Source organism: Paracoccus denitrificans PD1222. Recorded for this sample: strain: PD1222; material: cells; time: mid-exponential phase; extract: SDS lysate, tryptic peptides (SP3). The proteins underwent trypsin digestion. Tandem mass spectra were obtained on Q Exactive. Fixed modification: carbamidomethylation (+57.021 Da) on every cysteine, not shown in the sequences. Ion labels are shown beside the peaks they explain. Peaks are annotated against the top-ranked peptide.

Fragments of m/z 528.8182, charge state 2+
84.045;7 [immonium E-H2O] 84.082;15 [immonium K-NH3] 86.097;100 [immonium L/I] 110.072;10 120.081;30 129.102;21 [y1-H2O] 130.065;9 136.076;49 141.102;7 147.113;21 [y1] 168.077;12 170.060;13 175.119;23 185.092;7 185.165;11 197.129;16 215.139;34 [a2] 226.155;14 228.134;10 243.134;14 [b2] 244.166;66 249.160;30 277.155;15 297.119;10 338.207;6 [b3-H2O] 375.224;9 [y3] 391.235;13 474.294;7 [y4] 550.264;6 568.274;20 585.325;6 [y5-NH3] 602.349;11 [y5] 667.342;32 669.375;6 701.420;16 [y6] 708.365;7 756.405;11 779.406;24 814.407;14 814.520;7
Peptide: EIIVQVVEK (99%)
PTMs: none; Chemical formula: C48H85N11O15; Error: -0.8 ppm; Explained intensity: 36%; Backbone bonds with an ion: 6 of 8; Order not shown by the fragments: E1-I2, V7-E8